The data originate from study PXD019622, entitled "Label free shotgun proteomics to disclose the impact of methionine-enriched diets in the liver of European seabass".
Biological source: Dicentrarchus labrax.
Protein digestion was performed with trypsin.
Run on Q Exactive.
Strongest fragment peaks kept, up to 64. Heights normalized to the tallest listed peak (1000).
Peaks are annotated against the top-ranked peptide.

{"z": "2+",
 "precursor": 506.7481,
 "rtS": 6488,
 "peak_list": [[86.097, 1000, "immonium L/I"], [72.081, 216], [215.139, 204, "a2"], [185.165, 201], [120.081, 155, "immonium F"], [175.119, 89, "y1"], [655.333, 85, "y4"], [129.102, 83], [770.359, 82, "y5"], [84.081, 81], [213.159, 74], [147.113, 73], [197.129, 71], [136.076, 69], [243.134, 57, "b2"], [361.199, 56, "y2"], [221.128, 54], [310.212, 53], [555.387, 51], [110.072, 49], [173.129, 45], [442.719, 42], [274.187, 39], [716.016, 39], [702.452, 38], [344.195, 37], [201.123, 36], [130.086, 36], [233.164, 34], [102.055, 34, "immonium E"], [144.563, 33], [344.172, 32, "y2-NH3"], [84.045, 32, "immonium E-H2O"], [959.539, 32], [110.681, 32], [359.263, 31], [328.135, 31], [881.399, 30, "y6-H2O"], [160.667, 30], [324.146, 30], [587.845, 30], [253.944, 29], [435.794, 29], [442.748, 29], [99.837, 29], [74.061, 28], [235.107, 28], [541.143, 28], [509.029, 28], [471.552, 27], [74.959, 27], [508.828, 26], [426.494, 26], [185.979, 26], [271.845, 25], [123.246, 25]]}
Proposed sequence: LEDFFWR [0.90]
Calculated monoisotopic mass: 1011.4814 Da
Mass error: +0.2 ppm
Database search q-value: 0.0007
Protein: CMP-N-acetylneuraminate-beta-galactosamide-alpha-2,3-sialyltransferase 4 (st3gal4, A0A8C4GNI2)
Location: 128-134
Order not shown by the fragments: L1-E2